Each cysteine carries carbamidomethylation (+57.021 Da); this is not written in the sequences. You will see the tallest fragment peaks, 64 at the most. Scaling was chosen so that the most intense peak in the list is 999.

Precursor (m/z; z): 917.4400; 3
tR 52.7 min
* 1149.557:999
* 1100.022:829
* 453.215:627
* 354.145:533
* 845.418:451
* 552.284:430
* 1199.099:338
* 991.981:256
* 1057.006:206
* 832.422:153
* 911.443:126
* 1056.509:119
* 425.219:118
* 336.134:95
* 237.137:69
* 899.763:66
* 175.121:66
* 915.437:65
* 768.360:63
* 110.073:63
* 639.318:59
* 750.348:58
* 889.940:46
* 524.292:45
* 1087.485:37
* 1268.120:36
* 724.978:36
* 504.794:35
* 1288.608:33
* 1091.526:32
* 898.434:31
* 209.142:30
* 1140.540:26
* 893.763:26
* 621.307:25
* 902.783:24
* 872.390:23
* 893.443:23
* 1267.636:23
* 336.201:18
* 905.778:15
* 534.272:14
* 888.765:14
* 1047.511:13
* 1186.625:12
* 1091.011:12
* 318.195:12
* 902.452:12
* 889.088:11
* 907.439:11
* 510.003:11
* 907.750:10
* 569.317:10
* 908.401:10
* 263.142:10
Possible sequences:
1. SEHVVSEFGDSYFEELRQ[+0.9840]QLGHR, tentative
2. SEHVVSEFGDSYFEELRQQ[+0.9840]LGHR, tentative
The doubt is over which residue is modified.
Protein: Rho guanine nucleotide exchange factor 25 (ARHGEF25, Q86VW2) | Protein positions: 259-281 | Species: Homo sapiens | Neutral mass: 2749.298 Da
Identified fragments, assuming the first:
* 1149.557:999 [y19++]
* 1100.022:829 [y18++]
* 453.215:627 [b4+]
* 354.145:533 [b3+]
* 845.418:451 [y21+++]
* 552.284:430 [b5+]
* 1199.099:338 [y20++]
* 991.981:256 [y16++]
* 1057.006:206 [y17++ 13C]
* 832.422:153 [y13++]
* 911.443:126 [precursor-H2O+++]
* 1056.509:119 [y17++]
* 425.219:118 [a4+]
* 336.134:95 [b3-H2O+]
* 237.137:69 [int(HV)]
* 899.763:66 [n/a]
* 175.121:66 [y1+]
* 915.437:65 [b8+]
* 768.360:63 [b7+]
* 110.073:63 [Imm-H]
* 639.318:59 [b6+]
* 750.348:58 [b7-H2O+]
* 889.940:46 [y14++]
* 524.292:45 [a5+]
* 1087.485:37 [b10+]
* 1268.120:36 [n/a]
* 724.978:36 [n/a]
* 504.794:35 [y8++]
* 1288.608:33 [b22++]
* 1091.526:32 [n/a]
* 898.434:31 [n/a]
* 209.142:30 [int(HV-CO)]
* 1140.540:26 [y19-H2O++]
* 893.763:26 [n/a]
* 621.307:25 [b6-H2O+]
* 902.783:24 [n/a]
* 872.390:23 [n/a]
* 893.443:23 [n/a]
* 1267.636:23 [y21++]
* 336.201:18 [n/a]
* 905.778:15 [n/a]
* 534.272:14 [b5-H2O+]
* 888.765:14 [n/a]
* 1047.511:13 [y17-H2O++]
* 1186.625:12 [n/a]
* 1091.011:12 [y18-H2O++]
* 318.195:12 [n/a]
* 902.452:12 [n/a]
* 889.088:11 [n/a]
* 907.439:11 [n/a]
* 510.003:11 [n/a]
* 907.750:10 [n/a]
* 569.317:10 [y9++]
* 908.401:10 [n/a]
* 263.142:10 [n/a]

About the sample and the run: Sample species: Homo sapiens. Digestion enzyme: trypsin. Fragmentation: HCD.